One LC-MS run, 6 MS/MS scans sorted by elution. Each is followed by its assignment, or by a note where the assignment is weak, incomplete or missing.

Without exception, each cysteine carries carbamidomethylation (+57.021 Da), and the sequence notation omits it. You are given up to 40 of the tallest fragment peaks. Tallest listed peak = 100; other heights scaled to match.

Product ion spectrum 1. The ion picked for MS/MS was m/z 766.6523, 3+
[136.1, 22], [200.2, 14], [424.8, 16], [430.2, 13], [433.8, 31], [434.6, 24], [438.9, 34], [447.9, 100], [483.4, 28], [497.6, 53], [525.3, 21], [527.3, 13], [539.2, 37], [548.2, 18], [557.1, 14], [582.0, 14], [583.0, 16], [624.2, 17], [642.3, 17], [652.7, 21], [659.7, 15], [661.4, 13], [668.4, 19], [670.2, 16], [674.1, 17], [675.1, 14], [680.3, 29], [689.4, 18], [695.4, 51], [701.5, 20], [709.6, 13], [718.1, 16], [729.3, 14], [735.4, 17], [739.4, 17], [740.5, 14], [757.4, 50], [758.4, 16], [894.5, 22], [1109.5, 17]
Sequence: RSQQGLSHVTS(ph)TGSSSS(ph)M(ox)ER
ID confidence: very low
Other possibilities: RSQQGLSHVTS(ph)TGSSS(ph)SM(ox)ER (very low); RSQQGLSHVTS(ph)TGSS(ph)SSM(ox)ER (very low); RSQQGLSHVT(ph)STGSSSS(ph)M(ox)ER (very low)
The fragments leave the site open.
Ion assignments for the leading candidate: 447.9 b8++, 497.6 b9++, 757.4 b7, 894.5 b8, 701.5 b13-H2O++, 548.2 b10++, 739.4 b7-H2O, 670.2 b6, 758.4 b7 M+1, 729.3 a7, 557.1 b5, 661.4 b13-H3PO4++

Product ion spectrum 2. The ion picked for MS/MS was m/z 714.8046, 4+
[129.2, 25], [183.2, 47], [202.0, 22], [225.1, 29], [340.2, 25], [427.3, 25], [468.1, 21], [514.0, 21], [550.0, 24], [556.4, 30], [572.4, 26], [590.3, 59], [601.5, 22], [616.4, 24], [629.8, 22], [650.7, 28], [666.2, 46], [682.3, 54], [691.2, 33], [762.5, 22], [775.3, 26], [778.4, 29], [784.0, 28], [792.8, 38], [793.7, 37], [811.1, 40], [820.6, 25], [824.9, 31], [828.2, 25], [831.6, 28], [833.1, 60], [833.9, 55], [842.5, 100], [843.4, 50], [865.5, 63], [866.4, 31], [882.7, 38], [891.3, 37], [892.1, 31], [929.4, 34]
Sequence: HSDSYS(ph)DNETNHTNVPISSTGGTNNK
ID confidence: low
Other possibilities: HSDS(ph)YSDNETNHTNVPISSTGGTNNK (very low); HSDSYSDNET(ph)NHTNVPISSTGGTNNK (very low)
The fragments leave the site open.
Ion assignments for the leading candidate: 865.5 y9, 590.3 y6, 811.1 y22+++, 792.8 b14-H3PO4++, 891.3 b15++, 691.2 y7, 866.4 y9 M+1, 225.1 b2, 778.4 y8, 572.4 y6-H2O, 775.3 b21+++, 828.2 b23+++, 340.2 b3, 427.3 b4, 129.2 y1-H2O

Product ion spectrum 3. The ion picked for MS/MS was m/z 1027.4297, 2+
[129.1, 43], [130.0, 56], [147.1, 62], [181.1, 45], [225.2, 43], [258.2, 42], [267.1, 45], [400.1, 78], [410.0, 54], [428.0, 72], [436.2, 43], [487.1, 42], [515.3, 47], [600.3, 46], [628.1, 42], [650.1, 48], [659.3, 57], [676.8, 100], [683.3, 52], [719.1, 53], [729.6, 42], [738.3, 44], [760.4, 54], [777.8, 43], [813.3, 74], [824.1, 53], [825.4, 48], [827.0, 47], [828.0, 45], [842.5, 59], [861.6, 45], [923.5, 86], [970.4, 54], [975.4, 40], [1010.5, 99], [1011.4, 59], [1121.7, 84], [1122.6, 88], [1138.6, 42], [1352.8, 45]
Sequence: GEDSGSADVQSVQDHES(ph)VK
ID confidence: low
Other possibilities: GEDSGSADVQS(ph)VQDHESVK (low)
The fragments leave the site open.
Source protein: Cell wall assembly regulator SMI1 (SMI1, P32566)
Ion assignments for the leading candidate: 1010.5 y9-H3PO4, 923.5 y8-H3PO4, 147.1 y1, 1011.4 y9-H3PO4 M+1, 719.1 b8, 515.3 b6-H2O, 1352.8 y12-H3PO4, 129.1 y1-H2O, 1138.6 y10-H3PO4

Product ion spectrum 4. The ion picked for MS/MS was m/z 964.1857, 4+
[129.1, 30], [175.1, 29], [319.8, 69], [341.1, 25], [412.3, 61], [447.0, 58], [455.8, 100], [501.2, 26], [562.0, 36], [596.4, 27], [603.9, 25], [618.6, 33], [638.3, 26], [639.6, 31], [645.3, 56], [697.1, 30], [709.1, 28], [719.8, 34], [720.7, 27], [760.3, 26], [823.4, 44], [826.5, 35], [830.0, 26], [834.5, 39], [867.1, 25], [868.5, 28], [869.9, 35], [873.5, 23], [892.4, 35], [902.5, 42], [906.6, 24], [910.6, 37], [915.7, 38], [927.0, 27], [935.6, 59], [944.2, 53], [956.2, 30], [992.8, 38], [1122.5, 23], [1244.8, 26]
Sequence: RAEGSHANSPDSSNSNGTTPISTKDSSS(ph)QLDNELNR
ID confidence: very low
Other possibilities: RAEGSHANSPDSSNSNGTTPISTKDSS(ph)SQLDNELNR (very low); RAEGSHANSPDSSNSNGTTPISTKDS(ph)SSQLDNELNR (very low); RAEGSHANSPDSSNSNGTTPIS(ph)TKDSSSQLDNELNR (very low)
The fragments leave the site open.
Ion assignments for the leading candidate: 455.8 b9++, 319.8 b6++, 412.3 b8++, 645.3 y5, 823.4 b8, 992.8 y17++, 910.6 b9, 562.0 b11++, 892.4 b9-H2O, 129.1 a1, 175.1 y1, 709.1 b7, 927.0 b19-H2O++, 596.4 b12-H2O++, 501.2 b5, 638.3 b6, 760.3 y6, 867.1 b26+++, 873.5 y7, 1122.5 b11

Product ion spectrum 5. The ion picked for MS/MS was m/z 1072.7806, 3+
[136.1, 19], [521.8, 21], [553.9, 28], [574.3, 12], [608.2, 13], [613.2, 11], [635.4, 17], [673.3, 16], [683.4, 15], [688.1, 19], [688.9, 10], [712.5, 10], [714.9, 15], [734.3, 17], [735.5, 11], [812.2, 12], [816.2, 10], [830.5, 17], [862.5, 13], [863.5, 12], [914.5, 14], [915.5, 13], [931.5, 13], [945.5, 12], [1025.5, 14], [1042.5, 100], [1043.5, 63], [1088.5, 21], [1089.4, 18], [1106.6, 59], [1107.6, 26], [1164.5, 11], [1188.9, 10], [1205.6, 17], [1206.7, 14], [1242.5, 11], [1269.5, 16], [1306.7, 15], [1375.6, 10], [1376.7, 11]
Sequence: MSDEEHTFETADAGSS(ph)ATYPM(ox)QCSALRK
ID confidence: very low
Other possibilities: MSDEEHTFETADAGS(ph)SATYPM(ox)QCSALRK (very low); MSDEEHTFETADAGSSAT(ph)YPM(ox)QCSALRK (very low); MSDEEHTFET(ph)ADAGSSATYPM(ox)QCSALRK (very low)
The fragments leave the site open.
Ion assignments for the leading candidate: 1106.6 y9, 553.9 b9++ or y9++, 1107.6 y9 M+1, 1088.5 b9-H2O or y9-H2O, 136.1 immonium Y, 830.5 b7 or y22+++, 734.3 y6, 635.4 y10++, 1269.5 y10, 862.5 y7, 812.2 b7-H2O, 574.3 y5 or b5-H2O, 1375.6 b12-H2O

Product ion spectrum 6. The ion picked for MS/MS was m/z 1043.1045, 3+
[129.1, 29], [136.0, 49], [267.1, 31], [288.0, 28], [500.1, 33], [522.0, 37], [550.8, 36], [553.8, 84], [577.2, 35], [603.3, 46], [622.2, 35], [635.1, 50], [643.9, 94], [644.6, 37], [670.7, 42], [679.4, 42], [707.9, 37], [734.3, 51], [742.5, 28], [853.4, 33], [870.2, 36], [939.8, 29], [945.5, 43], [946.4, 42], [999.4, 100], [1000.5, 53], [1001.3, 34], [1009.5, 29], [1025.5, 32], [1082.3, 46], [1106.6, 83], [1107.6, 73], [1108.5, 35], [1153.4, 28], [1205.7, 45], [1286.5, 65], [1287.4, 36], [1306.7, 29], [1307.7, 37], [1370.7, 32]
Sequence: (ac)-S(ph)DEEHTFETADAGSSATYPM(ox)QCSALRK
ID confidence: high
Other possibilities: (ac)-SDEEHT(ph)FETADAGSSATYPM(ox)QCSALRK (very low)
The fragments leave the site open.
Modifications: acetylation on the N-terminus, phosphorylation on S1 and oxidation on M20
Explained intensity: 55%
Source protein: Eukaryotic translation initiation factor 5A-1 (HYP2, P23301)
Ion assignments for the leading candidate: 999.4 b8-H3PO4, 553.8 y9++, 1106.6 y9, 1107.6 y9 M+1, 1286.5 b11-H3PO4, 1000.5 b8-H3PO4 M+1, 734.3 y6, 136.0 immonium Y, 679.4 b12-H3PO4++, 707.9 b13-H3PO4++, 1307.7 b24-H3PO4++, 870.2 b7-H3PO4 or b16-H2O++, 550.8 b9-H3PO4++, 1287.4 b11-H3PO4 M+1, 622.2 b5-H3PO4, 500.1 b8-H3PO4++, 1370.7 y11, 1009.5 y8, 129.1 y1-H2O, 288.0 y5++

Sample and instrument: Sampled organism(s): Saccharomyces cerevisiae. Proteins reduced/alkylated (TCEP, iodoacetamide), digested with LysC then trypsin, C18 desalted, phosphopeptides enriched with Ti(IV)-IMAC (flow-through kept for total protein); label-free LC-MS/MS on Orbitrap Fusion Lumos. The digest was prepared with trypsin. The instrument used was Orbitrap Fusion Lumos. Fragment tolerance: 0.5 m/z.